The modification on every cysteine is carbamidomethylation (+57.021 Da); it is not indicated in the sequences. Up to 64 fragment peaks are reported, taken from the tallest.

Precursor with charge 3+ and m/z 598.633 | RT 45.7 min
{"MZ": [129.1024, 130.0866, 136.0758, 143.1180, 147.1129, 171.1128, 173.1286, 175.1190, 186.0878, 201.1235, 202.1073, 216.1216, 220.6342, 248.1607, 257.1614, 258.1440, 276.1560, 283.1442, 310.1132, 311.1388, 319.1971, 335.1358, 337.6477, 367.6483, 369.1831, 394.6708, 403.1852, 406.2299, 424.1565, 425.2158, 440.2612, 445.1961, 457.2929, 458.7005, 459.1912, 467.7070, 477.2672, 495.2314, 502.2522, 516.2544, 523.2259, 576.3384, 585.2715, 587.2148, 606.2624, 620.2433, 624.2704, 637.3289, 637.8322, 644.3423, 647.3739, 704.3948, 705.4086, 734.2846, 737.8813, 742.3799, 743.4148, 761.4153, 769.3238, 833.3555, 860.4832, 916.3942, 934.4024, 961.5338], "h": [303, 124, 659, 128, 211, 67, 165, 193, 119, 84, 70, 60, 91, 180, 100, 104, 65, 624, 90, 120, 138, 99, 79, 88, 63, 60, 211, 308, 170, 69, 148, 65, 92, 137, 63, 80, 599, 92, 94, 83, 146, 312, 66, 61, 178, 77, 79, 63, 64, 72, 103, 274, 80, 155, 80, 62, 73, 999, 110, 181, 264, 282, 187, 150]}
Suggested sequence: FYDGHNVTVGGAVASATK (99%)
Modifications: none | Intensity explained: 73% | Cleavages seen: 14 of 17 | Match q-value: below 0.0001 | Residues whose order the peaks leave open: F1-Y2, D3-H5
Assignments: y1-H2O = 129.1024 | y1-NH3 = 130.0866 | Y immonium = 136.0758 | AV-CO internal = 143.1180 | y1 = 147.1129 | AV internal = 171.1128 | VT-CO internal = 173.1286 | GGA internal = 186.0878 | VT internal = 201.1235 | y2 = 248.1607 | TVG internal = 258.1440 | a2 = 283.1442 | DGH internal = 310.1132 | b2 = 311.1388 | y3 = 319.1971 | b6++ = 367.6483 | y4 = 406.2299 | DGHN internal = 424.1565 | b8-H2O++ = 458.7005 | b8-NH3++ = 459.1912 | b8++ = 467.7070 | y5 = 477.2672 | y6 = 576.3384 | b5 = 620.2433 | y7 = 647.3739 | y8 = 704.3948 | b6 = 734.2846 | y16++ = 742.3799 | y9 = 761.4153 | b7 = 833.3555 | y10 = 860.4832 | b8-H2O = 916.3942 | b8 = 934.4024 | y11 = 961.5338

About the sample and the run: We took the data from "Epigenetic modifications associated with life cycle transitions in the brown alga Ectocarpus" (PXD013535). The biological source of the sample is Ectocarpus siliculosus. Recorded for this sample: strain: Ec32; material: histones from isolated nuclei; extract: acid-extracted histones, SDS-PAGE gel band, protease digest. Protein digestion was performed with trypsin. MS2 spectra: HCD, acquired on Q Exactive HF-X.